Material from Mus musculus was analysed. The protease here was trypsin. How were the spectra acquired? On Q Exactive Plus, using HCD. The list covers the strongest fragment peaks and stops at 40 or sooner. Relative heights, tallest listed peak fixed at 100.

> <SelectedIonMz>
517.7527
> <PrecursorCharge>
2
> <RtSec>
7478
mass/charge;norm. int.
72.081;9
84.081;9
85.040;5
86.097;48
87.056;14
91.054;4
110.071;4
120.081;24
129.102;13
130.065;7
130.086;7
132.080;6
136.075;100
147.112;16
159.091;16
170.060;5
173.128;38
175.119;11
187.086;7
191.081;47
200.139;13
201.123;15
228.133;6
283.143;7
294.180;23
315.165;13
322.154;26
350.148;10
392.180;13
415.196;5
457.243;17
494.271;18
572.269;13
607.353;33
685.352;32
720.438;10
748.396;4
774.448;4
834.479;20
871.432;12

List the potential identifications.
YWLDYFK
Reliability: 99%

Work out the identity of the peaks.
84.08 → immonium K-NH3
86.10 → immonium L/I
120.08 → immonium F
129.10 → y1-H2O
130.09 → y1-NH3
136.08 → immonium Y
147.11 → y1
159.09 → immonium W
294.18 → y2
322.15 → a2
350.15 → b2
392.18 → internal-LDY
415.20 → internal-WLD
457.24 → y3
572.27 → y4
685.35 → y5
871.43 → y6
Likely co-fragmented peptide: SLNILTAFR/2 at m/z 517.80, with y1 175.12, b2 201.12, b3 315.17, y4 494.27, y5 607.35, y6 720.44, y7 834.48